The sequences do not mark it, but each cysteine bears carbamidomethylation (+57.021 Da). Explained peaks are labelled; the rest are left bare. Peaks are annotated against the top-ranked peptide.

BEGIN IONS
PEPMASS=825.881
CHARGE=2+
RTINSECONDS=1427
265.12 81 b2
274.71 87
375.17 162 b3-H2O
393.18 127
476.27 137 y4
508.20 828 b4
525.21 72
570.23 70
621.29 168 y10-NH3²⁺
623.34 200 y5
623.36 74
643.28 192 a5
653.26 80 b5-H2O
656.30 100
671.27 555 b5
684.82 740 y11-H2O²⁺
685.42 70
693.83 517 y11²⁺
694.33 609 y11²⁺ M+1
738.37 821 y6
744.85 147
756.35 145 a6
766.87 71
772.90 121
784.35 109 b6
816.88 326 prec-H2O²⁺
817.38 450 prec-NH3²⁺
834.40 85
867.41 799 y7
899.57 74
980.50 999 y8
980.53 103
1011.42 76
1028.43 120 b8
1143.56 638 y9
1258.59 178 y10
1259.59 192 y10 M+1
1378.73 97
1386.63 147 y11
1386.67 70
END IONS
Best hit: YTQDYLEDFDTLK
Match probability: 99%
PTMs: none; Explained intensity: 86%; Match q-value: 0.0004; From protein: glucan 1,3-beta-glucosidase (BOH78_2598, A0A099P0V1); Location: 40-52; Protein's organism: Pichia kudriavzevii; Measured neutral mass: 1649.747 Da; Stretches of unproven order: Y1-T2, D10-K13

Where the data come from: Organisms in this study: Pichia kudriavzevii and Pichia kluyveri. Tryptic peptides (200 ng) separated on nanoElute C18 column with 20-min gradient; timsTOF Pro 2, DDA-PASEF, m/z 100–1700, label-free; identification with PEAKS. The sample: material: cells from culture; treatment: mono-culture. Digested with trypsin. These spectra were measured on timsTOF Pro.